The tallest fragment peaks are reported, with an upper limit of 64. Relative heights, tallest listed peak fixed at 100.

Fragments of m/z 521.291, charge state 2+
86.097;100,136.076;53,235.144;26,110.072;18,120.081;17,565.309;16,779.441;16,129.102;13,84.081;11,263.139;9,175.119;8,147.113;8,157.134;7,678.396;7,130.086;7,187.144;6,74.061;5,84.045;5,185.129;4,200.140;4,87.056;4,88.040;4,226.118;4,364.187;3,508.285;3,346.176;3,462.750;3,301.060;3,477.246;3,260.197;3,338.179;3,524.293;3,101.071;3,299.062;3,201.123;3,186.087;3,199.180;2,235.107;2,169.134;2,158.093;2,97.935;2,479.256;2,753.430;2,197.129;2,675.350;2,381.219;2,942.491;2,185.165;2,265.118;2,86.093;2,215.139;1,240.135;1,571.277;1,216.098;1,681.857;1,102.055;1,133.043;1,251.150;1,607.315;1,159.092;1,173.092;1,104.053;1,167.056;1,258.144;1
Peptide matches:
#1 VYTIGSVFR, almost certain, 99%
Chemical formula: C49H76N12O13 | Intensity explained: 66% | Bonds covered: 5 of 8 | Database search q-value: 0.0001 | Protein match: Aspartate--tRNA ligase, cytoplasmic (NEMVEDRAFT_v1g205625, A7S265) | Protein positions: 270-278 | Residues the ladder does not order: V1-Y2, S6-F8
Fragment matches:
175.119,y1 +R
508.285,y4 +SVF
565.309,y5 +G
678.396,y6 +I
779.441,y7 +T
263.139,b2 +VY
364.187,b3 +T
158.093,y1-NH3
381.219,y7-H2O++
462.750,y8-H2O++
346.176,b3-H2O
235.144,a2
187.144,int TI-CO
197.129,int TI-H2O
215.139,int TI
240.135,int IGS-H2O
258.144,int IGS
265.118,int YT
74.061,imm T
86.097,imm L/I
120.081,imm F
136.076,imm Y

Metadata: Derived from Nematostella vectensis. Digestion: trypsin. Setup: Q Exactive, HCD.